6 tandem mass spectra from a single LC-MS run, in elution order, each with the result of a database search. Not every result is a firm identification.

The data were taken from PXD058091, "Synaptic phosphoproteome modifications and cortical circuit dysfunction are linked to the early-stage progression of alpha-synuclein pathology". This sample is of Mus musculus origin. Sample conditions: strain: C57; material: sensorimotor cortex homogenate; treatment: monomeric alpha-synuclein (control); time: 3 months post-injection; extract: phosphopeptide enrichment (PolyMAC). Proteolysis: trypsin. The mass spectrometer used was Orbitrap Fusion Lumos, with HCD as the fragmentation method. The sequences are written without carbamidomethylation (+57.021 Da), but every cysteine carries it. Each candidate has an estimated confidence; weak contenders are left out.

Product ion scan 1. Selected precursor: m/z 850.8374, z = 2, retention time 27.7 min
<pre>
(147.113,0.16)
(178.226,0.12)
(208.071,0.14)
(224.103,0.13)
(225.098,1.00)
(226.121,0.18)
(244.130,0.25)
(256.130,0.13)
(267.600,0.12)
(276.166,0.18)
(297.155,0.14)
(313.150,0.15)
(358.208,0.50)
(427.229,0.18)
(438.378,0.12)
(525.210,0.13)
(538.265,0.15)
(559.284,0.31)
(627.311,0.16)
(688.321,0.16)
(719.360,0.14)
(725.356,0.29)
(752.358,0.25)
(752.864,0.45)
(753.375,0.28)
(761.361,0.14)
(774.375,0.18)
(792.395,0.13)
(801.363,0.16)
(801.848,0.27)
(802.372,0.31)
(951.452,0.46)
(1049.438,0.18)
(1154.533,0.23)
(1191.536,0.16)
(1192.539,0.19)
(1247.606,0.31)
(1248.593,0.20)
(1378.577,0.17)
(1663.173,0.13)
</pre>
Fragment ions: 147.113 = y1 | 226.121 = b2-H2O | 244.130 = b2 | 313.150 = b3-H3PO4 | 358.208 = y4 | 427.229 = y5-H3PO4 | 525.210 = y5 | 627.311 = y7-H3PO4 | 774.375 = y8-H3PO4
Peptide call: KDS[+79.9663]GSSSVFAES[+79.9663]PGGK via the M+1 peak 40% / KDSGSSS[+79.9663]VFAES[+79.9663]PGGK via the M+1 peak 15% / KDSGSS[+79.9663]SVFAES[+79.9663]PGGK via the M+1 peak 15% / KDSGS[+79.9663]SSVFAES[+79.9663]PGGK via the M+1 peak 10%
The doubt is over which residue is modified.
Protein match: SRC kinase signaling inhibitor 1 (Srcin1, Q9QWI6)
Protein positions: 577-592
Species: Mus musculus

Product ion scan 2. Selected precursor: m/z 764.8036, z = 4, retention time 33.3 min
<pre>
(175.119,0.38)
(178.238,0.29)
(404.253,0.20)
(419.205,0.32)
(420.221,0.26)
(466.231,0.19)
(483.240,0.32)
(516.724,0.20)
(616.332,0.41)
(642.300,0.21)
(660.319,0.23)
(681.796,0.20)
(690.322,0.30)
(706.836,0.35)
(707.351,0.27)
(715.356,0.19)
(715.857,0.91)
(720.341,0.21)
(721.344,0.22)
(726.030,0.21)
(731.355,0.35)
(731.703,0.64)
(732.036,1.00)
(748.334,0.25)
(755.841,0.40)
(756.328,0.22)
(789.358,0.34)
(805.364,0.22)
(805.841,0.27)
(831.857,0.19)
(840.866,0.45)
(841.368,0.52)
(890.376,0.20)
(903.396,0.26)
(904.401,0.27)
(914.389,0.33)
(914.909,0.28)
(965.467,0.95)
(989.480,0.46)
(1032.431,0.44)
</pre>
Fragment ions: 175.119 = y1 | 419.205 = b3 | 516.724 = b9^2 | 642.300 = b6-H2O | 660.319 = b6 | 715.356 = y6-H3PO4 | 789.358 = b7 | 903.396 = b8 | 904.401 = b8 iso1 | 1032.431 = b9
Peptide call: FRDPGSENEFADDEHS[+79.9663]TVEES[+79.9663]EGRR via the M+1 peak 40% / FRDPGSENEFADDEHS[+79.9663]T[+79.9663]VEESEGRR via the M+1 peak 25% / FRDPGSENEFADDEHST[+79.9663]VEES[+79.9663]EGRR via the M+1 peak 20%
The doubt is over which residue is modified.
Protein match: Sodium channel protein type 8 subunit alpha (Scn8a, Q9WTU3)
Protein positions: 574-598
Species: Mus musculus

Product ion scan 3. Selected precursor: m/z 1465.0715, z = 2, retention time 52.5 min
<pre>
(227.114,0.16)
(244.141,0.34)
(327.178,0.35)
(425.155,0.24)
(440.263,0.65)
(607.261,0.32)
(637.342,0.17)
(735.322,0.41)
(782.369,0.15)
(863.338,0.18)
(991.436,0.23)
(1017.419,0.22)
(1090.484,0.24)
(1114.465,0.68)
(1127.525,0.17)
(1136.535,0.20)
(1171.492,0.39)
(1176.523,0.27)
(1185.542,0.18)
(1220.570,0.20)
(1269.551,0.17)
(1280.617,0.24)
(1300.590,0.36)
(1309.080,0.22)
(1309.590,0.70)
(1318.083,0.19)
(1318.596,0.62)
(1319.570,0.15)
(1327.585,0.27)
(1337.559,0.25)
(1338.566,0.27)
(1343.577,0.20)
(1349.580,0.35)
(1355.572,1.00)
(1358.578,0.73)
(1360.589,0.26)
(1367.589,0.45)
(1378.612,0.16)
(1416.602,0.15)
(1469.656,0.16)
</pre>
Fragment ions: 327.178 = b3-H3PO4 | 425.155 = b3 | 440.263 = b4-H3PO4 | 607.261 = b5-H3PO4 | 735.322 = b6-H3PO4 | 863.338 = y7 | 1017.419 = y9 | 1114.465 = y10 | 1171.492 = y11 | 1337.559 = y13-H2O | 1338.566 = y13-H2O iso1 | 1355.572 = y13
Peptide call: S[+79.9663]RTLS[+79.9663]QSSESGT[+79.9663]LPSGPPGHTMEVSC 20% / SRT[+79.9663]LS[+79.9663]QSSESGT[+79.9663]LPSGPPGHTMEVSC 10%
The doubt is over which residue is modified.

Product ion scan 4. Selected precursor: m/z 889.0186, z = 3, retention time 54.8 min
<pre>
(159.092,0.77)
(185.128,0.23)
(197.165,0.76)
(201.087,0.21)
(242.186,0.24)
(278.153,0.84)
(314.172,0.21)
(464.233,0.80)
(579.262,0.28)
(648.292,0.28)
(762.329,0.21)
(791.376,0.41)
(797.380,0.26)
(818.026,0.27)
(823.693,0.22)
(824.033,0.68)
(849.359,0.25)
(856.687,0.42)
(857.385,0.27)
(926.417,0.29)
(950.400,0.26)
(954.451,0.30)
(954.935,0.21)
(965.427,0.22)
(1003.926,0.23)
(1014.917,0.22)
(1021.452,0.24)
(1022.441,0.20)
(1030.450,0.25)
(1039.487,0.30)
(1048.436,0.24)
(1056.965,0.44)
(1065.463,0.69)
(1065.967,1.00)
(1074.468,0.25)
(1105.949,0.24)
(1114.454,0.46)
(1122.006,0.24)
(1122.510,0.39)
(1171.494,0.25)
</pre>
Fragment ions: 159.092 = immonium W | 242.186 = b2 | 278.153 = y2 | 314.172 = internal-IAE | 464.233 = y3 | 579.262 = y4 | 648.292 = y5-H3PO4 | 762.329 = y6-H3PO4 | 849.359 = y7-H3PO4 | 950.400 = y8-H3PO4
Peptide call: KIAELEEERS[+79.9663]QGS[+79.9663]TSNS[+79.9663]DWMK 70% / KIAELEEERS[+79.9663]QGS[+79.9663]TS[+79.9663]NSDWMK 5%
The doubt is over which residue is modified.

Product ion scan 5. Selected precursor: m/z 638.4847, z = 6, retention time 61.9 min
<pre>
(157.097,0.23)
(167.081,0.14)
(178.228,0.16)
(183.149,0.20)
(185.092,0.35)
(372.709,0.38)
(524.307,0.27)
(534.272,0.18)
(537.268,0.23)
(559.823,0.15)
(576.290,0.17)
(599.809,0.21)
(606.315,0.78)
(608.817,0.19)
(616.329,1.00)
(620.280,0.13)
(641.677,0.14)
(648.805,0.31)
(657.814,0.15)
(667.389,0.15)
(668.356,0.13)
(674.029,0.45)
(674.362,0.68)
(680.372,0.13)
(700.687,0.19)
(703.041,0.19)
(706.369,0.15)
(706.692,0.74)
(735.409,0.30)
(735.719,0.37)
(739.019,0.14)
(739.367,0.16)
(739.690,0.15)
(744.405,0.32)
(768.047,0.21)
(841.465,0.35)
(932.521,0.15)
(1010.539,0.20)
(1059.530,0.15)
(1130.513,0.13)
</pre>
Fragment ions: 524.307 = y10^2 | 559.823 = y11^2 | 608.817 = b12-H3PO4^2 | 648.805 = b12-H2O^2 | 657.814 = b12^2 | 735.409 = y14^2 | 768.047 = y22^3 | 841.465 = y16^2 | 1010.539 = y20-H2O^2 | 1130.513 = b10
Peptide call: IAKT[+79.9663]PSPPEEPSPLPS[+79.9663]PTASPN[+0.9840]HTLAPASPAPVRPR 50%

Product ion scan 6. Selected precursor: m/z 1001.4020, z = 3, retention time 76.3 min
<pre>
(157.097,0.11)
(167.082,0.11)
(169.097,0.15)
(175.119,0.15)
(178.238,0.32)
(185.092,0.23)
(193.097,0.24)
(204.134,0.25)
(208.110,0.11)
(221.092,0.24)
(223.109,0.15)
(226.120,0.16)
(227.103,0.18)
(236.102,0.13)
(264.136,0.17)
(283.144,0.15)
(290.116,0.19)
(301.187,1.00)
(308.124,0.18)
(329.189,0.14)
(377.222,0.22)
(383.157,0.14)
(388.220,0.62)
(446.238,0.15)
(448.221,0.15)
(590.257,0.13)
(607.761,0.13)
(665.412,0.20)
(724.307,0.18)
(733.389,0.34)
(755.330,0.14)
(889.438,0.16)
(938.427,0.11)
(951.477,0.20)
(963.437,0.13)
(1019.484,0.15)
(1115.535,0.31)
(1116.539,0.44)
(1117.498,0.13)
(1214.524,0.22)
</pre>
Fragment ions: 157.097 = internal-SP-CO | 167.082 = internal-SP-H2O | 185.092 = internal-SP | 193.097 = a2 | 204.134 = y2 | 221.092 = b2 | 290.116 = b3-H2O | 301.187 = y3 | 308.124 = b3 | 388.220 = y4 | 733.389 = y7 | 938.427 = y18-NH3^2 | 1115.535 = y11-H3PO4
Peptide call: GYSYFT[+79.9663]GS[+79.9663]SPPLSPSTPSES[+79.9663]PTFSPGK 40% / GYSY[+79.9663]FTGS[+79.9663]SPPLSPSTPSES[+79.9663]PTFSPGK 10% / GYSY[+79.9663]FT[+79.9663]GSSPPLSPSTPSES[+79.9663]PTFSPGK 10% / GYSYFT[+79.9663]GS[+79.9663]SPPLSPSTPS[+79.9663]ESPTFSPGK 10%
The doubt is over which residue is modified.